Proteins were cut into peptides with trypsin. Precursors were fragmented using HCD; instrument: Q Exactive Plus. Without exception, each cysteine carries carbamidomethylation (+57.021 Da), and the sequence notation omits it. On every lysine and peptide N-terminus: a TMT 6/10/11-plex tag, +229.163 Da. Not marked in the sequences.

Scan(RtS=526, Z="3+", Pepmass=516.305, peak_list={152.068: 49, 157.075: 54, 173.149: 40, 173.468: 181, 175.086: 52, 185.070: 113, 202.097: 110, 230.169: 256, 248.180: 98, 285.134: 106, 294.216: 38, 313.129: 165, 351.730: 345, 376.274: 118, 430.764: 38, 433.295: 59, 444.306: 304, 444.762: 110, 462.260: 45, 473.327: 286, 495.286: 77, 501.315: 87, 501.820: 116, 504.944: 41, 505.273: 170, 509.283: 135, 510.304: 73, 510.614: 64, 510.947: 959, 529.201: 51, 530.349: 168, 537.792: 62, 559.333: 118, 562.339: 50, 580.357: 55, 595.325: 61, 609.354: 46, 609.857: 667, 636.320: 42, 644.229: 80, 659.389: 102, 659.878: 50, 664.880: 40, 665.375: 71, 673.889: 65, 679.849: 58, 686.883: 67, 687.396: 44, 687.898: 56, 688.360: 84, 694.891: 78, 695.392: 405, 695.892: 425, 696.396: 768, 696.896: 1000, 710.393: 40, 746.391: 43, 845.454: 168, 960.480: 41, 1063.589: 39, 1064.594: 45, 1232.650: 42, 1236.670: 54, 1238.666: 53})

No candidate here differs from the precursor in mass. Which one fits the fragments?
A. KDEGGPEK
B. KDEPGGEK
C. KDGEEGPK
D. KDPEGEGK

Candidate C. Match counts for b and y ions: 7 for A, 6 for B, 11 for C and 7 for D.

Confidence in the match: 0.99
Identified fragments: 351.730 b(2)^2; 473.327 y(2); 230.169 cleaved tag; 530.349 y(3); 845.454 y(6); 509.283 b(5)^2; 376.274 y(1); 444.762 b(4)^2; 659.389 y(4); 510.304 p-H2O^3; 537.792 b(6)^2; 960.480 y(7); 294.216 b(1)^2